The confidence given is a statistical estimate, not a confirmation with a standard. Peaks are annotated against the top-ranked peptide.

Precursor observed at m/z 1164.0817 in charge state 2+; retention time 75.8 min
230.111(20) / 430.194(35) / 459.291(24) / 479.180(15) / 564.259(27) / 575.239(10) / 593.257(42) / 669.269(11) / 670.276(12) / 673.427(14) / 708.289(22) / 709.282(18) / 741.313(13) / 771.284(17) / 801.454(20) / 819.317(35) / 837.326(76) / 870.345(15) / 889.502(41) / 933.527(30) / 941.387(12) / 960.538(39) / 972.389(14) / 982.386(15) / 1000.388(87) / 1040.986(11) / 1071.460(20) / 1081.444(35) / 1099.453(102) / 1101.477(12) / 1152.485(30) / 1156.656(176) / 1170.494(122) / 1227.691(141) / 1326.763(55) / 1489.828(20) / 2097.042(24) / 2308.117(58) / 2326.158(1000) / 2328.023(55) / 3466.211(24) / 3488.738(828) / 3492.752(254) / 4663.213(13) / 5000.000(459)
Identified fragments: 459.291 [y4] | 673.427 [y6] | 889.502 [y8] | 960.538 [y9] | 230.111 [b2] | 430.194 [b4] | 593.257 [b5] | 575.239 [b5-H2O] | 819.317 [b7-NH3] | 982.386 [b8-NH3] | 1081.444 [b9-NH3] | 1152.485 [b10-NH3]
Candidates: {"TQEAYNEYVAPTASETLNVVK": 0.90}
Elemental formula: C102H159N25O37
Calculated monoisotopic mass: 2326.1329 Da
Error: +6.9 ppm
Matched intensity: 8%
Backbone bonds with an ion: 7 of 20
From protein: Uncharacterized protein (EDS130_LOCUS14756, A0A815Q4G6)
Protein positions: 108-128
Measured neutral mass: 2326.149 Da
Residues whose order the peaks leave open: T1-Q2, E3-A4, N6-T12, S14-E15, T16-L17, N18-K21

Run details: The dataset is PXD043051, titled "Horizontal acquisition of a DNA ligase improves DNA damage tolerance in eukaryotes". The biological source of the sample is Adineta vaga. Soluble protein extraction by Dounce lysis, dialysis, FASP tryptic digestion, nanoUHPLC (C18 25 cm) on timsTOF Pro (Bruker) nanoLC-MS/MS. Conditions of this sample: material: whole animal soluble protein extract. Protease for the digest: trypsin. MS/MS acquired on timsTOF Pro.